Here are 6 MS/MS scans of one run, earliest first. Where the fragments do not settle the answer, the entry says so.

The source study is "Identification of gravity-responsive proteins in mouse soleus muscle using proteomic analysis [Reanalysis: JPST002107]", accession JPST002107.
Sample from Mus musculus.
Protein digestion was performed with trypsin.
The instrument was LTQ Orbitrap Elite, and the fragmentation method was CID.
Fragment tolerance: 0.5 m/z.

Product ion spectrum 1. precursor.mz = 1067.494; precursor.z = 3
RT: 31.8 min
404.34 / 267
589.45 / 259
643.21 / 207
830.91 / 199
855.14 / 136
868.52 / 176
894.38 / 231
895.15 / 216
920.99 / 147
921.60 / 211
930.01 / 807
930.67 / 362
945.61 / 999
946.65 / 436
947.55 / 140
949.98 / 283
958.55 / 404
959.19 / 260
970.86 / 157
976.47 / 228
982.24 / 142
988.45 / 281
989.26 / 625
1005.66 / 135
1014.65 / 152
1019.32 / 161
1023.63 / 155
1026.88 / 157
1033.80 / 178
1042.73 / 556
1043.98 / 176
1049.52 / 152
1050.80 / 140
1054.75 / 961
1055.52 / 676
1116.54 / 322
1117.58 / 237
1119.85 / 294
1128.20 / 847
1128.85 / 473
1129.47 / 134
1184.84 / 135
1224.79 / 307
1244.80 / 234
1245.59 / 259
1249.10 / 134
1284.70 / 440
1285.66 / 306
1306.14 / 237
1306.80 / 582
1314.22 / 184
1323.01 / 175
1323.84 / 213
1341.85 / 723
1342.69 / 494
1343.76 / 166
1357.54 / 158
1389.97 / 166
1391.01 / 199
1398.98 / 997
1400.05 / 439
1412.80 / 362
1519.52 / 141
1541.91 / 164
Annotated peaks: none made
Sequence: unassigned

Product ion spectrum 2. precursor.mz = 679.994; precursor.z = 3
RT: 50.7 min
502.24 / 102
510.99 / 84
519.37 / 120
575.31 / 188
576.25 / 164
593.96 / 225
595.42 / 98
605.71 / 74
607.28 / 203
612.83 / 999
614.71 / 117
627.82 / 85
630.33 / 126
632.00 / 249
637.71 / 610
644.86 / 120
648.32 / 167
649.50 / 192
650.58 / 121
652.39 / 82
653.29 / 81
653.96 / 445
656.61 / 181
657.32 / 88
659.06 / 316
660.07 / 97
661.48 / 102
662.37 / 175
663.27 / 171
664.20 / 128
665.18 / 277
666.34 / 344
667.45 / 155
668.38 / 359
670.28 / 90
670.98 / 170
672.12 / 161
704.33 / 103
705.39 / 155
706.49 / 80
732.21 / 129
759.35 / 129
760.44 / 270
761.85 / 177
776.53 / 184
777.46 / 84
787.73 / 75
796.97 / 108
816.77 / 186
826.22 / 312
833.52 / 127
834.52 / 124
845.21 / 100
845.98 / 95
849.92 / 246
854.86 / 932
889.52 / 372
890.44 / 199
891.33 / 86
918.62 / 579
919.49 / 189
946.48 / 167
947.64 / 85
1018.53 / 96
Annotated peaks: 612.83: y(14)^3+, 854.86: y(13)^2+, 918.62: y(14)^2+, 889.52: y(7) or b(7), 826.22: b(13)^2+, 760.44: b(12)^2+, 632.00: b(10)^2+, 776.53: y(6), 648.32: y(5), 946.48: b(15)^2+, 519.37: y(4), 796.97: y(12)^2+, 704.33: b(6), 1018.53: y(8), 510.99: b(8)^2+, 777.46: y(6) isotope, 787.73: y(12)-18^2+
Sequence: AMKDEEK(+57.02)MELQEMQLK (50%); else AMKDEEKM(+57.02)ELQEMQLK (25%)
The doubt is over which residue is modified.

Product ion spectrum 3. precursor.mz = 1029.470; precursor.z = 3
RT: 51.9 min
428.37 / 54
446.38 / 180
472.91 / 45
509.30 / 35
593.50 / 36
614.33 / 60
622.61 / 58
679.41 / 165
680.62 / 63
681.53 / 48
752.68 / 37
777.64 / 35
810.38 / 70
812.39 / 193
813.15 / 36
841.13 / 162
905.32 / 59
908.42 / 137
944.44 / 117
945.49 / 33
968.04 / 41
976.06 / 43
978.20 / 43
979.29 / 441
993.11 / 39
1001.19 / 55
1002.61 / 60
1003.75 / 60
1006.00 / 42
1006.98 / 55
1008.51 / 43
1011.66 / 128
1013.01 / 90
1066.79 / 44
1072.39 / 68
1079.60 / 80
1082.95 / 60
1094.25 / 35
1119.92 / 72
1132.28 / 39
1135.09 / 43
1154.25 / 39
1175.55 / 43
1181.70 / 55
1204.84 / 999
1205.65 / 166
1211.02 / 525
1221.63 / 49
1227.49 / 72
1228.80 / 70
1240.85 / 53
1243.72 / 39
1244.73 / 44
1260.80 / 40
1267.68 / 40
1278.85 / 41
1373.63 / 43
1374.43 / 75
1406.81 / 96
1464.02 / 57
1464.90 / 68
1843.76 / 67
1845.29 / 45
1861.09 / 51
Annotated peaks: 1204.84: y(25)^2+, 979.29: b(21)^2+, 812.39: y(17)^2+, 679.41: b(8), 841.13: y(18)^2+, 944.44: y(10), 1406.81: b(15), 1227.49: y(13), 614.33: y(13)^2+, 1006.98: y(21)^2+, 472.91: y(10)^2+, 1373.63: y(29)^2+, 945.49: y(10) isotope
Sequence: GLP(+15.99)GPP(+15.99)GAP(+15.99)GPQGFQGPP(+15.99)GEPGEP(+15.99)GGSGP(+15.99)MGPR (25%); else GLP(+15.99)GP(+15.99)PGAP(+15.99)GPQGFQGPP(+15.99)GEPGEP(+15.99)GGSGPM(+15.99)GPR (5%)
The doubt is over which residue is modified.

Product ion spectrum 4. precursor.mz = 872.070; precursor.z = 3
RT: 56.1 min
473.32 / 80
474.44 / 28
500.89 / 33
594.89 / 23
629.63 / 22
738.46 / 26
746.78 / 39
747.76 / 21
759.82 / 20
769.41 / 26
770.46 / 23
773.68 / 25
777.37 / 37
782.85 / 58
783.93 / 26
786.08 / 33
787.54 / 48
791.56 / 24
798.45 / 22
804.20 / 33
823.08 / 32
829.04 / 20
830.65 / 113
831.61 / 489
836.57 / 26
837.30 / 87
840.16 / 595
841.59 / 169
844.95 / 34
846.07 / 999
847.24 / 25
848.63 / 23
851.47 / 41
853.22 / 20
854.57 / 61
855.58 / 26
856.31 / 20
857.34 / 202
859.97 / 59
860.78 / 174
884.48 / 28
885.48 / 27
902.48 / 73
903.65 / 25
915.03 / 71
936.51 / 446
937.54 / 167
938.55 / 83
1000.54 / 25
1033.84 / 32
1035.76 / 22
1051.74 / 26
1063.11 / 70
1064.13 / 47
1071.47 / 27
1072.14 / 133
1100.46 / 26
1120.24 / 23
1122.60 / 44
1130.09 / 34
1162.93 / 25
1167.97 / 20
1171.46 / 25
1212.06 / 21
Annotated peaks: 840.16: b(14)^2+, 936.51: y(8), 857.34: y(15)^2+, 937.54: y(8) isotope, 473.32: y(4), 902.48: b(7), 787.54: b(6), 1122.60: y(10), 884.48: b(7)-18, 474.44: y(4) isotope, 769.41: b(6)-18, 903.65: b(7) isotope
Sequence: QMRELEDRFASEAN(+0.98)GYQDNIAR (85%)
Theoretical neutral mass: 2613.1878 Da; Species: Mus musculus

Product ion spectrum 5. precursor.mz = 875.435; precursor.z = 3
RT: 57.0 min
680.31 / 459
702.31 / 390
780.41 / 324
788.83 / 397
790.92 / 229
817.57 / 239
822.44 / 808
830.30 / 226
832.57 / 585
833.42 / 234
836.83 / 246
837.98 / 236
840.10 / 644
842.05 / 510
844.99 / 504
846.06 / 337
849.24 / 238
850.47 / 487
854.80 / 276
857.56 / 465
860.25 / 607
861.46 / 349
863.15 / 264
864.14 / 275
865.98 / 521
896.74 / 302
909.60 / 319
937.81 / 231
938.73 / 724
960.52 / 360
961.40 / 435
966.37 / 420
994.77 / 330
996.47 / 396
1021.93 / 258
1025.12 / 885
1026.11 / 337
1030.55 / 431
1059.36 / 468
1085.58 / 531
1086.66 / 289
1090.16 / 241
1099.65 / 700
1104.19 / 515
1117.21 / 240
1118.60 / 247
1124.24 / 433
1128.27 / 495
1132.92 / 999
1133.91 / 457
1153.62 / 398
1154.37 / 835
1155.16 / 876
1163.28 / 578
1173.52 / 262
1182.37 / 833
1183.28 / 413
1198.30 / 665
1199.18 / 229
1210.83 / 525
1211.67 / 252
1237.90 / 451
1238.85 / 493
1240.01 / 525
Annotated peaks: 1163.28: y(20)^2+, 844.99: y(15)^2+, 680.31: y(12)^2+, 1030.55: y(18)^2+, 966.37: y(17)^2+, 780.41: y(14)^2+, 909.60: y(16)^2+, 1173.52: b(20)-18^2+, 1118.60: b(9)-18, 1090.16: y(19)-18^2+
Sequence: K(+58.01)IQHELEEAEERADIAESQVNK (25%); else K(+58.01)LQHELEEAEERADIAESQVNK (25%); else KIQHELEEAEERADIAESQVNK(+58.01) (15%)

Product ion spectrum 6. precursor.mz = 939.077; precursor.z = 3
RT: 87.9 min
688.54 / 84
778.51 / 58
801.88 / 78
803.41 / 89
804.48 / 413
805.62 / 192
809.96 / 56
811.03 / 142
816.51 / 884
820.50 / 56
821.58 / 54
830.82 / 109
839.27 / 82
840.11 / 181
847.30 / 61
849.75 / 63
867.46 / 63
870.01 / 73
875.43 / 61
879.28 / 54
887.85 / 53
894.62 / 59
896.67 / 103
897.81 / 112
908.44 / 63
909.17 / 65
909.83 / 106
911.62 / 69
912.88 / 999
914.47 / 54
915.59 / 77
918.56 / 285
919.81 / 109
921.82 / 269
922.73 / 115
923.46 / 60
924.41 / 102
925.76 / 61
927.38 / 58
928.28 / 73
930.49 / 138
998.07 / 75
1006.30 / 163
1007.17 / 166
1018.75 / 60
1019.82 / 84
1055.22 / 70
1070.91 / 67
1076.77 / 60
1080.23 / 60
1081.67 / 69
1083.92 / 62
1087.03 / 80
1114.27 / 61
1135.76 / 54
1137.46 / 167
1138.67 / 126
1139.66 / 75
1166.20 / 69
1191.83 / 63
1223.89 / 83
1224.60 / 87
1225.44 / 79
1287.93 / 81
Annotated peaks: 804.48: y(8), 805.62: y(8) isotope, 1137.46: y(11), 1006.30: b(9)-17 or b(18)^2+, 1224.60: y(12), 1019.82: y(20)^2+, 1225.44: y(12) isotope
Sequence: NM(+15.99)NC(+57.02)IEMGGN(+0.98)PLENSGFEPGAFDGLK (35%); else NM(+15.99)NC(+57.02)IEMGGNPLENSGFEPGAFDGLK at M+1 (15%); else NM(+15.99)N(+0.98)C(+57.02)IEMGGNPLENSGFEPGAFDGLK (10%); else NMNC(+57.02)IEM(+15.99)GGN(+0.98)PLENSGFEPGAFDGLK (5%)